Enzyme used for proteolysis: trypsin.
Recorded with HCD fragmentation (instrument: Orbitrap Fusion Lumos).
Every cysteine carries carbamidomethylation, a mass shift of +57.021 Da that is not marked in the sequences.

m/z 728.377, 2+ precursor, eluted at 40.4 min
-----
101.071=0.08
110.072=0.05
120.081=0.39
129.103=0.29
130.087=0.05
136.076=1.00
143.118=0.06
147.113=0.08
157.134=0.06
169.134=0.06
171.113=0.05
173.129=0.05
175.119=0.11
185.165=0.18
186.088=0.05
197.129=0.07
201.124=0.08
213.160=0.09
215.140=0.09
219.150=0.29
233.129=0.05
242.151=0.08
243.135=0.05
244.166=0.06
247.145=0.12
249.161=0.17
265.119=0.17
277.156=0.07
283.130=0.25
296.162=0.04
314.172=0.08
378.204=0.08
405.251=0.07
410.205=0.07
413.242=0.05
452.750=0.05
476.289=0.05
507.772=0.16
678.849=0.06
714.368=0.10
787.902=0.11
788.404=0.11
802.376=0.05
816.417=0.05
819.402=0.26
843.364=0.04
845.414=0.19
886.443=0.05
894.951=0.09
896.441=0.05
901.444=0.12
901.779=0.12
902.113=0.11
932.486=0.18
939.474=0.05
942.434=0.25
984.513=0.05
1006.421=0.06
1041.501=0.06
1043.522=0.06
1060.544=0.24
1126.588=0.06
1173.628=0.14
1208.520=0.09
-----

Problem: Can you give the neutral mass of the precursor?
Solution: From (m/z − 1.00728) × 2 we get 1454.739 Da.

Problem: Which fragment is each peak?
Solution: imm Y = 136.076, b7 = 819.402, y2 = 283.130, b9 = 1060.544, b8 = 932.486, y2-H2O = 265.119, b10 = 1173.628, imm Q = 101.071, y3-H2O = 378.204, b7 2+ = 410.205, b3 = 405.251, b9-NH3 = 1043.522, b4 = 476.289, b7-NH3 = 802.376

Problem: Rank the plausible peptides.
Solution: KYIADNNIQLYT
Confidence in the match: 99%
Close rivals: nothing close

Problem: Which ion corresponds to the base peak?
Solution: At m/z 136.076 the ion is imm Y, which denotes the immonium ion of tyrosine.

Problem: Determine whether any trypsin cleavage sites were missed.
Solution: No cut occurred after K1, so the count is 1.